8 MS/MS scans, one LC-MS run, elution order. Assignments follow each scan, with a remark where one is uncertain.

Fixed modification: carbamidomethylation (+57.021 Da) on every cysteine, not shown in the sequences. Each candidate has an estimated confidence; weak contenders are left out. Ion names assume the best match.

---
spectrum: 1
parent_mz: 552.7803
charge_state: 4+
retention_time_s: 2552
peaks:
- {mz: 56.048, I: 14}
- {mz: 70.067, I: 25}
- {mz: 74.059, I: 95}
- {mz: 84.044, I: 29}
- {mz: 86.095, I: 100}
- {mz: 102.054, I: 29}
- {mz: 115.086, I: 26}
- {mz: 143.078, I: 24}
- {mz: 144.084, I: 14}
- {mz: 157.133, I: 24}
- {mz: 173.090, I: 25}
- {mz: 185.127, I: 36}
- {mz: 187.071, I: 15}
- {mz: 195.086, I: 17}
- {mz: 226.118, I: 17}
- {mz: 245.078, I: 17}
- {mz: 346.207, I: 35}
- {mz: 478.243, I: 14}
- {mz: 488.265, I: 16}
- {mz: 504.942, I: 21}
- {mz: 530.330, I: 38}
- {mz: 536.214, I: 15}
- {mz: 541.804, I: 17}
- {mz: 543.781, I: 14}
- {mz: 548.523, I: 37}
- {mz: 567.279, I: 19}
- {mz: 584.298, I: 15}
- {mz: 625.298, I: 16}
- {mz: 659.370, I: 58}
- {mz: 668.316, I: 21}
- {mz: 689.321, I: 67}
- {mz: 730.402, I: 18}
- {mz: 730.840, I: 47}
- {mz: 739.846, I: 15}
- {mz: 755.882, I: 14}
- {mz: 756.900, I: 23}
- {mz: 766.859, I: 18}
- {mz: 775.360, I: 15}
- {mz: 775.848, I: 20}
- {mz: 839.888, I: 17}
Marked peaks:
74.059 → y1²⁺ +K
346.207 → y3 +AQ
530.330 → y5 +AL
659.370 → y6 +E
730.402 → y7 +A
195.086 → b2 +GH
567.279 → b10²⁺
689.321 → b12²⁺ +DE
739.846 → b13²⁺ +T
775.360 → b14²⁺ +A
839.888 → b15²⁺ +E
755.882 → y14-H2O²⁺
730.840 → b13-H2O²⁺
766.859 → b14-NH3²⁺
548.523 → precursor-NH3⁴⁺
157.133 → internal-AL-CO
173.090 → internal-TA
185.127 → internal-AL
187.071 → internal-AD
226.118 → internal-PQ
245.078 → internal-DE
70.067 → immonium P
84.044 → immonium E-H2O
86.095 → immonium L/I
102.054 → immonium E
Proposed sequence: GHADK[Carbamyl]KPQLDDETAEALAQK, probability 20%; or GHADKK[Carbamyl]PQLDDETAEALAQK, probability 15%
The doubt is over which residue is modified.

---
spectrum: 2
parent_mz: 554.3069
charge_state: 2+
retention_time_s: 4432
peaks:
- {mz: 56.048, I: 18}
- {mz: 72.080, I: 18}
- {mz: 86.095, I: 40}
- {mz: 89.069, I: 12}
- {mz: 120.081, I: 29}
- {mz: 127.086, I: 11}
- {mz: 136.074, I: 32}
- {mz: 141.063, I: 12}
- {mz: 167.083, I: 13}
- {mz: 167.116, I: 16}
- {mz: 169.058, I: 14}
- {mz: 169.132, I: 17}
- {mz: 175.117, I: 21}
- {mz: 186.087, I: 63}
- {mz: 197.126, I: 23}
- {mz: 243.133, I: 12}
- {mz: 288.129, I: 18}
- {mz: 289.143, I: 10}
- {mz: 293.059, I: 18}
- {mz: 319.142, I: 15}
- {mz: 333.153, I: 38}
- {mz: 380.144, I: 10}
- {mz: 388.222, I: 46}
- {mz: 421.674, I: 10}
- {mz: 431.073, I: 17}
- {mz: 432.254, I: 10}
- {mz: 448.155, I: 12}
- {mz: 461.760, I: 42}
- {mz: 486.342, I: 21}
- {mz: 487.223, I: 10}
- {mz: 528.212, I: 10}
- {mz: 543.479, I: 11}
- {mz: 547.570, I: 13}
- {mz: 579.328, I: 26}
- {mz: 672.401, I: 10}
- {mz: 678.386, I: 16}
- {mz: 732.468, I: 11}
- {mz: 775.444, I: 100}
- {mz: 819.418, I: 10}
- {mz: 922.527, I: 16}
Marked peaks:
175.117 → y1 +R
432.254 → y4 +GSI
579.328 → y5 +F
678.386 → y6 +V
775.444 → y7 +P
388.222 → y7²⁺
922.527 → y8 +F
461.760 → y8²⁺
186.087 → b2 +AN
333.153 → b3 +F
169.058 → b2-NH3
169.132 → internal-PV-CO
197.126 → internal-PV
72.080 → immonium V
86.095 → immonium L/I
120.081 → immonium F
Proposed sequence: ANFPVFGSIR, probability 90%
Formula: C52H78N14O13; Precursor error: +10.8 ppm

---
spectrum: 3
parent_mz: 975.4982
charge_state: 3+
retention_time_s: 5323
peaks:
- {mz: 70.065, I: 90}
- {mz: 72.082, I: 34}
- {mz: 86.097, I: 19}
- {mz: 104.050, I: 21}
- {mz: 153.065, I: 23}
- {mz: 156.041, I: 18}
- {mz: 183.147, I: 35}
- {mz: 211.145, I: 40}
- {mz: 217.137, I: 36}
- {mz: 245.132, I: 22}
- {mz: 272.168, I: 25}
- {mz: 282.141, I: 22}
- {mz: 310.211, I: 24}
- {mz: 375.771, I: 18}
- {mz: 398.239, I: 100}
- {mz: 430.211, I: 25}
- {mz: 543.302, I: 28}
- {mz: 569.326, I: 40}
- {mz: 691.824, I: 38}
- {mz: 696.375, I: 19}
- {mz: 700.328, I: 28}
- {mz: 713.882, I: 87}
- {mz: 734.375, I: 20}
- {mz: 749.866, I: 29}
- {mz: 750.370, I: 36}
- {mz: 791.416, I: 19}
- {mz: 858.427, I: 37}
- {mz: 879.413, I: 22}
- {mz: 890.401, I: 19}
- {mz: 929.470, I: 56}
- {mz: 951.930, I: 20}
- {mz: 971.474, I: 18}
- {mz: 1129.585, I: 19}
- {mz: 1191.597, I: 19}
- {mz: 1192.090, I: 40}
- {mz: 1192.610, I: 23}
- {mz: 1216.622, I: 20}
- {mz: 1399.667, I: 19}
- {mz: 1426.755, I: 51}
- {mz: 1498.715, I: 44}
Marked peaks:
398.239 → y4
858.427 → y8
929.470 → y9 +A
1129.585 → y11 +TV
1216.622 → y12 +S
1426.755 → y14 +PL
713.882 → y14²⁺
1191.597 → y23²⁺
245.132 → b2 +IM
543.302 → b5 +LNA
1399.667 → b13
1498.715 → b14 +V
217.137 → a2
183.147 → internal-PL-CO
211.145 → internal-PL
310.211 → internal-VPL
430.211 → internal-MLNA
569.326 → internal-PLSTVA
70.065 → immonium P
72.082 → immonium V
86.097 → immonium L/I
104.050 → immonium M
1192.090 → y23²⁺ M+1
Proposed sequence: IMLNAPNPDPNTVVPLSTVAPEYAPPGK plus a sodium ion in place of a proton (+21.982 Da), site not determined, probability 40%

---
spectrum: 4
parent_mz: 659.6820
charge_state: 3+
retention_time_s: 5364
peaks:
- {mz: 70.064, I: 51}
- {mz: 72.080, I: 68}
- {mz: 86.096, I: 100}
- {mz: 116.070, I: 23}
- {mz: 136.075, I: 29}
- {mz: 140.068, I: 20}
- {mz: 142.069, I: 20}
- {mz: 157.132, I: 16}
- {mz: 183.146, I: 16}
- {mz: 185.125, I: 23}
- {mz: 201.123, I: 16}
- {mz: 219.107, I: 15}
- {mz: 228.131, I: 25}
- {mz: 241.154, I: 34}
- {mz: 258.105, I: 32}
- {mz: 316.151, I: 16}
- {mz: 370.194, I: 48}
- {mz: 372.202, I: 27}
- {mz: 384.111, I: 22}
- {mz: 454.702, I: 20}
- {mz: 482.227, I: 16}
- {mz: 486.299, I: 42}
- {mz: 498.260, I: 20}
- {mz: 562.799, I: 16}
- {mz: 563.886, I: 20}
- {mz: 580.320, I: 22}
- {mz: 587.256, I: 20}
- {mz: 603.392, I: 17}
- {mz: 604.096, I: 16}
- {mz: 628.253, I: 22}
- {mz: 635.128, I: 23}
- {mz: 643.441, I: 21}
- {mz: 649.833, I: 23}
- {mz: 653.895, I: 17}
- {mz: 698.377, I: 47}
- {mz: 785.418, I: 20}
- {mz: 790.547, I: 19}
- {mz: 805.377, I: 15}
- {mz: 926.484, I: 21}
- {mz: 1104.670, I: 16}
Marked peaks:
486.299 → y4
698.377 → y6 +PD
926.484 → y8 +DI
562.799 → y10²⁺ +PT
241.154 → b2 +[Formyl]-IV
370.194 → b3 +E
498.260 → b4 +Q
228.131 → internal-QV
258.105 → internal-EQ
70.064 → immonium P
72.080 → immonium V
86.096 → immonium L/I
Proposed sequence: [Formyl]-IVEQVAANPTDIPDPITR, probability 40%

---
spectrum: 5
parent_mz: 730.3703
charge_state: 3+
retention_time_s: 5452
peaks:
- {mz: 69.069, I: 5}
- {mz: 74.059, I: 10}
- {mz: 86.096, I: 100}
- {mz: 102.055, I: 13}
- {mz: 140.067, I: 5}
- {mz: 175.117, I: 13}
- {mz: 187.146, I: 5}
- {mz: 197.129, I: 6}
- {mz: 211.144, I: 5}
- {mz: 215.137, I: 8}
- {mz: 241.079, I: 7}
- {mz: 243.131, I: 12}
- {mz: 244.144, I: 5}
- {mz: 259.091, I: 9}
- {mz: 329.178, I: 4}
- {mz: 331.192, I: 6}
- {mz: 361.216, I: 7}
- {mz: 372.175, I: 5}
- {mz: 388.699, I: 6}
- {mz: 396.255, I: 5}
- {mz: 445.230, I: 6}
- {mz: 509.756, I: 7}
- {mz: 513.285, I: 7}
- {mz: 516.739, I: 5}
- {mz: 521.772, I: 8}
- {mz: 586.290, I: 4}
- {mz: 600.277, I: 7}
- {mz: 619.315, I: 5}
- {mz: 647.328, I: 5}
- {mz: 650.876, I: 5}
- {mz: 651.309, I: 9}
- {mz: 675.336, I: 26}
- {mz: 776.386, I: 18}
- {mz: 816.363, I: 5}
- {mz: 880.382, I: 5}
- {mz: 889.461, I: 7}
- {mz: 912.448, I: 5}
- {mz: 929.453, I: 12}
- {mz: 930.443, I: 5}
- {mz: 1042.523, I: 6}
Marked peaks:
175.117 → y1 +R
361.216 → y3 +SV
675.336 → y6 +GQE
776.386 → y7 +T
388.699 → y7²⁺
889.461 → y8 +I
445.230 → y8²⁺
509.756 → y9²⁺ +E
243.131 → b2 +EL
816.363 → b7
929.453 → b8 +I
1042.523 → b9 +L
521.772 → b9²⁺
586.290 → b10²⁺ +E
102.055 → a1
215.137 → a2
241.079 → internal-EE-H2O
259.091 → internal-EE
372.175 → internal-LEE
74.059 → immonium T
86.096 → immonium L/I
Proposed sequence: ELAK[Carbamyl]SEDILEEITGQESVR, probability 50%; or [Carbamyl]-ELAKSEDILEEITGQESVR, probability 10%
The doubt is over which residue is modified.

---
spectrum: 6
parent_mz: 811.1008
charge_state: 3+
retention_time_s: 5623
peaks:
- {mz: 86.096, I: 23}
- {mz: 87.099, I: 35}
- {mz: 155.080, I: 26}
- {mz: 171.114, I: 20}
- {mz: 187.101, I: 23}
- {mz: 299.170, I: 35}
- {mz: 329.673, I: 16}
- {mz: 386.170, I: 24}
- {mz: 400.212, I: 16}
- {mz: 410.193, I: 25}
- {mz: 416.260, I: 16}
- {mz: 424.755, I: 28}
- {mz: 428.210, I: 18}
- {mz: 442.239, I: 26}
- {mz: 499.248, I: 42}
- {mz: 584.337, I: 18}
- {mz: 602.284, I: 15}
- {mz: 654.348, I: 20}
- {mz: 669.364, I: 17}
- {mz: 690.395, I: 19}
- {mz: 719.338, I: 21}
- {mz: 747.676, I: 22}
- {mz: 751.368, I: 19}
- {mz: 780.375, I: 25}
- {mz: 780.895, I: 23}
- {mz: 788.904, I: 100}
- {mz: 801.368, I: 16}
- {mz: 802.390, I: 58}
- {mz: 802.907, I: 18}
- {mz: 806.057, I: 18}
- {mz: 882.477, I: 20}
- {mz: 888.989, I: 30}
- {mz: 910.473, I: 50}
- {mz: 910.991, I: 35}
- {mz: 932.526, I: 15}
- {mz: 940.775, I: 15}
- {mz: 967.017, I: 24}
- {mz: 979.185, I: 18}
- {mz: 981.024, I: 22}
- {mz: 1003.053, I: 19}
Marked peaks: none
Proposed sequence: no reliable match

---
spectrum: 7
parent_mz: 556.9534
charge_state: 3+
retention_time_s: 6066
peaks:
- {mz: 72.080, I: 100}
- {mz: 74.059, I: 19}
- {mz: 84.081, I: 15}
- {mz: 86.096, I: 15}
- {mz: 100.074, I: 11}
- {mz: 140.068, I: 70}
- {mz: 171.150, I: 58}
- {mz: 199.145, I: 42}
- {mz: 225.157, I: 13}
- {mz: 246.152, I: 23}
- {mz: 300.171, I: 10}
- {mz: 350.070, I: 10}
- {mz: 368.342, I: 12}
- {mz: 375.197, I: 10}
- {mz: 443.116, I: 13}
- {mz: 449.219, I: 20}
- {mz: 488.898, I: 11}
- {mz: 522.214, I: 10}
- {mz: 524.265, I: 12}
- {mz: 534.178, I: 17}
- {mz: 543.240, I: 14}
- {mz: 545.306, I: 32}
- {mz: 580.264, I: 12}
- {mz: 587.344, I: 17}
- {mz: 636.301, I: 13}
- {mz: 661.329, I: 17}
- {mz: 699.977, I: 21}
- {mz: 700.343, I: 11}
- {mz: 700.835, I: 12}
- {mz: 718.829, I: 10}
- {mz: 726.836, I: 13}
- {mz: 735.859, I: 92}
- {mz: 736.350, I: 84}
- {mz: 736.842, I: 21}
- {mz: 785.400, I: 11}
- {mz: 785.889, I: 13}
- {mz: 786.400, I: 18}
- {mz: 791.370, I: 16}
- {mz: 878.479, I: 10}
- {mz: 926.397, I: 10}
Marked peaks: none
Proposed sequence: not identified

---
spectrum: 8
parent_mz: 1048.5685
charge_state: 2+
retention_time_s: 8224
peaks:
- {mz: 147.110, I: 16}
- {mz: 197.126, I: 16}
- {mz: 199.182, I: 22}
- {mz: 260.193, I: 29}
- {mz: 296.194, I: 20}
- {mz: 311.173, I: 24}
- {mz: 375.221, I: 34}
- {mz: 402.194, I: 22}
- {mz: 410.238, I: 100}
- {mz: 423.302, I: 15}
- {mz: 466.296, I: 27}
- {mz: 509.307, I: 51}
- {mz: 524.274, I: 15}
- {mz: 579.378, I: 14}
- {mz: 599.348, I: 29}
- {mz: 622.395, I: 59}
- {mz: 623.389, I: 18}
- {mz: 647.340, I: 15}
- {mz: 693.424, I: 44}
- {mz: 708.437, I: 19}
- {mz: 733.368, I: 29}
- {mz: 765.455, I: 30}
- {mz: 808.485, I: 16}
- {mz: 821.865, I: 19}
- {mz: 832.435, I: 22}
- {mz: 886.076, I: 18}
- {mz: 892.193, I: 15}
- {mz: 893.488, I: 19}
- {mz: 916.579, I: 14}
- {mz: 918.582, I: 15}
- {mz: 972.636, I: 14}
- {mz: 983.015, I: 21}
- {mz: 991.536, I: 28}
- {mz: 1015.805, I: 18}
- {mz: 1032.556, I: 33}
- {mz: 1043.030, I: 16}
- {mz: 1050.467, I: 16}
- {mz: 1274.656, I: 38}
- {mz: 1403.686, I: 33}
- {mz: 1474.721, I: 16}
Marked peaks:
147.110 → y1 +K
260.193 → y2 +L
375.221 → y3 +D
733.368 → y7
832.435 → y8 +V
1032.556 → y10 +SL
1274.656 → y13 +GAN
1403.686 → y14 +E
1474.721 → y15 +A
893.488 → y18²⁺ +VVL
991.536 → y20²⁺ +PV
311.173 → b3 +[Carbamyl]-APV
410.238 → b4 +V
509.307 → b5 +V
622.395 → b6 +L
693.424 → b7 +A
983.015 → y20-NH3²⁺
197.126 → internal-PV
296.194 → internal-PVV
Proposed sequence: [Carbamyl]-APVVVLAEGANSLVSEAADLK, probability 90%
Formula: C91H154N24O32; Precursor error: +3.0 ppm

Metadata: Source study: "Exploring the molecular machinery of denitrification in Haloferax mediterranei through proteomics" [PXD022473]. Sample from Haloferax mediterranei ATCC 33500. Sample conditions: strain: R-4 (ATCC 33500); material: membrane fraction (detergent micelles); genotype: wild type; treatment: anaerobic with 50 mM nitrate (denitrifying); time: 6 days anaerobic incubation; medium: 20% salt water with 0.5% yeast extract; extract: Triton X-100 solubilised membrane proteins; method: reversed-phase peptide LC, positive ESI QTOF, Auto MS/MS. The digest was prepared with trypsin. Precursors were fragmented using CID.